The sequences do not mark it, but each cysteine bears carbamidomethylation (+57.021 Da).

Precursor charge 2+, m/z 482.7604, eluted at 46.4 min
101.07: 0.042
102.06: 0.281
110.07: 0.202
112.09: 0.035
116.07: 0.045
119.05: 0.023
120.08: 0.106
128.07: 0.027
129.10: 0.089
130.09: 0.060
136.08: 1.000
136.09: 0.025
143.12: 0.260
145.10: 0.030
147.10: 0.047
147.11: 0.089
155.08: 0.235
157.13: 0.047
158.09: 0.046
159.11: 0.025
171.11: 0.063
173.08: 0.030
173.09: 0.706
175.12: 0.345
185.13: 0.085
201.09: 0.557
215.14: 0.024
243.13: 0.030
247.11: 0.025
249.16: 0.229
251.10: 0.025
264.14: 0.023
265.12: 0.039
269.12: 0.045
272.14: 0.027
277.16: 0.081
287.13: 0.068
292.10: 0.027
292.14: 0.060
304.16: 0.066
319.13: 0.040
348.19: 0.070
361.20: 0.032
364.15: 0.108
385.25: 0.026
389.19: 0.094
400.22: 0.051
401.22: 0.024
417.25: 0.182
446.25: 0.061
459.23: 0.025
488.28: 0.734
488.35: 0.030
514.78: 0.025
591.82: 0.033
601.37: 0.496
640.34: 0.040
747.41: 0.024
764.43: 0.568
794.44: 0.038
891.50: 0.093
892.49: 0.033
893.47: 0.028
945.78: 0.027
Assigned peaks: Imm-E = 102.06, Imm-R-NH3 = 112.09, Imm-Y = 136.08, int(LA-CO) = 157.13, y1-NH3 = 158.09, a2 = 173.09, y1 = 175.12, int(LA) = 185.13, b2 = 201.09, int(LE-CO) = 215.14, int(LE) = 243.13, int(YL-CO) = 249.16, int(YL) = 277.16, y2-NH3 = 287.13, y2 = 304.16, int(YLA) = 348.19, b3 = 364.15, y3-NH3 = 400.22, y3 = 417.25, b4-H2O = 459.23, y4 = 488.28, y5 = 601.37, y6-NH3 = 747.41, y6 = 764.43, y7 = 893.47
Best candidate: AEYLALER (99%)
Modified residues: none
Precursor mass error: +3.8 ppm
Bonds covered: 7 of 7
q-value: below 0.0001
From protein: Uncharacterized protein (CHLRE_03g200700v5, A0A2K3DZF0)
Position in protein: 169-176
Protein's organism: Chlamydomonas reinhardtii

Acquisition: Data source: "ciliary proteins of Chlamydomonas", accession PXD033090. Sample origin: Chlamydomonas reinhardtii. Experimental condition: strain: 21gr (CC-1690, mt+); genotype: wild type; material: cilia. Cleavage enzyme: trypsin. Fragmentation by HCD; spectra measured on Q Exactive HF.